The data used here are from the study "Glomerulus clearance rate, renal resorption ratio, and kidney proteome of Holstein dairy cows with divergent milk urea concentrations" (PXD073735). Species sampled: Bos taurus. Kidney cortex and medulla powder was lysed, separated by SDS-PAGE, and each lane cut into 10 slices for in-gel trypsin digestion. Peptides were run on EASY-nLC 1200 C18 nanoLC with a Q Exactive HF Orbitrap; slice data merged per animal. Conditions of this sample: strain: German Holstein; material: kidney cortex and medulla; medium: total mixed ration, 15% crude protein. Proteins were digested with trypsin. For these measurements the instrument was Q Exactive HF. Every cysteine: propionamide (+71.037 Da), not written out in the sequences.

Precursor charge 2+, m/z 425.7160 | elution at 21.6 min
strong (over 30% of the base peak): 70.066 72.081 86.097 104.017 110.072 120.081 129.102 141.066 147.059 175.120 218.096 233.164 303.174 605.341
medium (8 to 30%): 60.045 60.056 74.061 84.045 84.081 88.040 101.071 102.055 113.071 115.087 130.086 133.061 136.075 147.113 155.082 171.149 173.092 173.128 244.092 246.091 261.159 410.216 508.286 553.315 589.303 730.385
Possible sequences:
1) CAPGYIR | 70%
2) other | 30%
Observed mass: 849.417 Da
Peaks accounted for: 86.097 -> immonium L/I | 605.341 -> y(5) | 218.096 -> a(2) | 70.066 -> immonium P | 303.174 -> y(5)++ | 147.059 -> a(1) | 175.120 -> y(1) | 508.286 -> y(4) | 246.091 -> b(2) | 155.082 -> PG internal | 136.075 -> immonium Y